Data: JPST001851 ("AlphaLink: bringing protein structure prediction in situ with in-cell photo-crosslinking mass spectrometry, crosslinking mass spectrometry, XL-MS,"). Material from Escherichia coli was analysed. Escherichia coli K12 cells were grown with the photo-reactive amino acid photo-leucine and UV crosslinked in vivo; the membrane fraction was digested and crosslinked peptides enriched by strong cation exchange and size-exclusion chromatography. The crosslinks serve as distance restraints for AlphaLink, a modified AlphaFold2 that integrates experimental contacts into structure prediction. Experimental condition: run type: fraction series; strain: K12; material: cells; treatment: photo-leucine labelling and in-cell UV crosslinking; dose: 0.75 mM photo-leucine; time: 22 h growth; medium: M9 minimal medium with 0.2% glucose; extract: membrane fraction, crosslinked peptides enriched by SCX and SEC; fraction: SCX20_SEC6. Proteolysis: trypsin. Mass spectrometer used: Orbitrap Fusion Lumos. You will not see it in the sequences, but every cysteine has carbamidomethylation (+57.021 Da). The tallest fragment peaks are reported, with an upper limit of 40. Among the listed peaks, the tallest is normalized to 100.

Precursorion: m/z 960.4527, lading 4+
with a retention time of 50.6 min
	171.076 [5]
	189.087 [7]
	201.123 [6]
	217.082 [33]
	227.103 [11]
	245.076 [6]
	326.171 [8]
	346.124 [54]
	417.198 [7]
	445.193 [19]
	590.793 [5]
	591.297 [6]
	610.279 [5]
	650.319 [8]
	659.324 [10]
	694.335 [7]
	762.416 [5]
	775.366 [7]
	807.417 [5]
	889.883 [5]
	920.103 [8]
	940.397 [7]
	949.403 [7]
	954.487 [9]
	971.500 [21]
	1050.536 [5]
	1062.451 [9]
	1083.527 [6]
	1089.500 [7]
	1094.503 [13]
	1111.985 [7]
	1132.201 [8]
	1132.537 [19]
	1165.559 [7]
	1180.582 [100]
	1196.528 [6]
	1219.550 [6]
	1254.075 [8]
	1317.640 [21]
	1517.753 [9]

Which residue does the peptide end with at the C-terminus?
R = arginine.

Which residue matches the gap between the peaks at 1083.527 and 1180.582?
A difference of 97.055 is observed; it matches proline (P), residue mass 97.053.

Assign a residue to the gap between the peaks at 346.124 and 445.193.
With a residue mass of 99.068, valine (V) matches the gap of 99.069.

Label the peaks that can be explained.
m/z 189.087: a(2)
m/z 201.123: int. SL
m/z 217.082: b(2)
m/z 227.103: int. PE
m/z 245.076: int. DE
m/z 326.171: int. PEV
m/z 346.124: b(3)
m/z 417.198: a(4)
m/z 445.193: b(4)
m/z 590.793: y(10)(2+)
m/z 591.297: y(10)(2+) M+1
m/z 610.279: b(10)(2+)
m/z 650.319: y(11)-18(2+)
m/z 659.324: y(11)(2+)
m/z 694.335: y(6)
m/z 807.417: y(7)
m/z 940.397: b(16)-18(2+)
m/z 949.403: b(16)(2+)
m/z 954.487: y(8)
m/z 971.500: y(17)(2+)
m/z 1050.536: y(19)(2+)
m/z 1062.451: b(18)(2+)
m/z 1083.527: y(9)
m/z 1094.503: y(28)(3+)
m/z 1111.985: b(19)(2+)
m/z 1132.201: y(29)(3+)
m/z 1132.537: y(29)(3+) M+1
m/z 1165.559: y(21)-17(2+)
m/z 1180.582: y(10)
m/z 1196.528: b(21)-17(2+)
m/z 1219.550: b(10)
m/z 1254.075: y(22)(2+)
m/z 1317.640: y(11)
m/z 1517.753: y(13)

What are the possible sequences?
TDEVLCLNHHICCSGTPEVVSLHPEFISMFGPR - 0.99

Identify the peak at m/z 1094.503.
That's y(28)(3+) at m/z 1094.503, in other words the last 28 residues (CLNHHICCSGTPEVVSLHPEFISMFGPR), charge 3+.